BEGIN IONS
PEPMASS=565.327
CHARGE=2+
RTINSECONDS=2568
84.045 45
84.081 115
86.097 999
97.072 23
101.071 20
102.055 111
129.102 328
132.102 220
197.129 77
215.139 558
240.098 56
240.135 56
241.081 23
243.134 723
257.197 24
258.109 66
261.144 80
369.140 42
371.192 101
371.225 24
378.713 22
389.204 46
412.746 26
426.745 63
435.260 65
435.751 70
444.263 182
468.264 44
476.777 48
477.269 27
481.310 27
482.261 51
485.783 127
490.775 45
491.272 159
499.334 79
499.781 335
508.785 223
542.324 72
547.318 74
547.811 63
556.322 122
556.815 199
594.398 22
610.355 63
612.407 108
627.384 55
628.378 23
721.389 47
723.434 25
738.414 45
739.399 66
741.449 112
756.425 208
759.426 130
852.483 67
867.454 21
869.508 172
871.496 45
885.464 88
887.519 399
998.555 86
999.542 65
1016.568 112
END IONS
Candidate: LEKKIEQEL
Reliability: confident
Elemental formula: C50H88N12O17
Calculated mass: 1128.6390 Da
Explained intensity: 76%
Bonds covered: 7 of 8
Observed mass: 1128.639 Da
Identified fragments:
- 84.045: E-H2O immonium
- 84.081: K-NH3 immonium
- 86.097: L/I immonium
- 101.071: Q immonium
- 102.055: E immonium
- 132.102: y1+
- 215.139: a2+
- 240.098: EQ-H2O internal
- 243.134: b2+
- 257.197: KK internal
- 258.109: EQ internal
- 261.144: y2+
- 371.192: y3-H2O+
- 371.225: b3+
- 389.204: y3+
- 426.745: b7-NH3++
- 435.260: b7++
- 435.751: y7-NH3++
- 444.263: y7++
- 481.310: b4-H2O+
- 490.775: b8-H2O++
- 491.272: b8-NH3++
- 499.781: b8++
- 508.785: y8++
- 556.322: parent-H2O++
- 556.815: parent-NH3++
- 594.398: b5-H2O+
- 612.407: b5+
- 723.434: b6-H2O+
- 741.449: b6+
- 759.426: y6+
- 852.483: b7-NH3+
- 869.508: b7+
- 887.519: y7+
- 998.555: b8+
- 999.542: y8-NH3+
- 1016.568: y8+

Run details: The sample under study is from Homo sapiens. Proteolytic digestion was not part of the sample preparation. The measurements used Q Exactive as the mass spectrometer and HCD for fragmentation.